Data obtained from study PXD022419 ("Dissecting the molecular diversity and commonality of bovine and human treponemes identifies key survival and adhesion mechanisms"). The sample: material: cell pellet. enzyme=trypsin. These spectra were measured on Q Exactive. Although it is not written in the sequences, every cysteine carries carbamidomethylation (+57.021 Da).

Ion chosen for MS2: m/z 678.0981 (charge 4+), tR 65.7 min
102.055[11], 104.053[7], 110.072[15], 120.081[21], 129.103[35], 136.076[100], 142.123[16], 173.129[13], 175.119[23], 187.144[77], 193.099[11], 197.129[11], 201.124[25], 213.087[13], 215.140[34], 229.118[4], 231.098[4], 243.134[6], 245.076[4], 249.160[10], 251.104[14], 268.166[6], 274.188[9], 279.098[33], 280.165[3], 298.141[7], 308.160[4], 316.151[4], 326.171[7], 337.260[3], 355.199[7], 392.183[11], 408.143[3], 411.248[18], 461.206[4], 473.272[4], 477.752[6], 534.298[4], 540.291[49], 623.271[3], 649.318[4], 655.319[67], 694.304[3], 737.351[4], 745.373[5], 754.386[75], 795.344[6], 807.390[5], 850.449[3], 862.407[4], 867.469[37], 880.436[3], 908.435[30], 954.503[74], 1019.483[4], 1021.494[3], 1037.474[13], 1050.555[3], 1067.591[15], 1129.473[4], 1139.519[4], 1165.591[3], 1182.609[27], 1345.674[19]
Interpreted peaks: 102.055 -> imm. E; 110.072 -> imm. H; 136.076 -> imm. Y; 173.129 -> internal LS-CO; 175.119 -> y1; 187.144 -> a2; 197.129 -> b2-H2O; 201.124 -> internal LS; 213.087 -> internal ET-H2O; 215.140 -> b2; 229.118 -> internal DL; 231.098 -> internal ET; 243.134 -> internal LE; 245.076 -> internal ED; 251.104 -> internal DY-CO; 268.166 -> b3-H2O; 274.188 -> y2; 279.098 -> internal DY; 298.141 -> internal DLS-H2O; 316.151 -> internal DLS; 355.199 -> b4-H2O; 392.183 -> internal DYL; 408.143 -> internal EDY; 411.248 -> y3; 477.752 -> y8^2; 534.298 -> y9^2; 540.291 -> y4; 655.319 -> y5; 737.351 -> y6-NH3; 745.373 -> b7; 754.386 -> y6; 850.449 -> y7-NH3; 867.469 -> y7; 908.435 -> b8; 954.503 -> y8; 1050.555 -> y9-NH3; 1067.591 -> y9; 1165.591 -> y10-NH3; 1182.609 -> y10; 1345.674 -> y11
First choice: ITASKEDYLETIYDLSLVDEHVR
Confidence: secure, 99%
Alternatives: nothing close
Modifications: none
Explained intensity: 83%
Backbone bonds with an ion: 14 of 22
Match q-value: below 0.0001
Order not shown by the fragments: I1-T2, A3-D7, L9-I12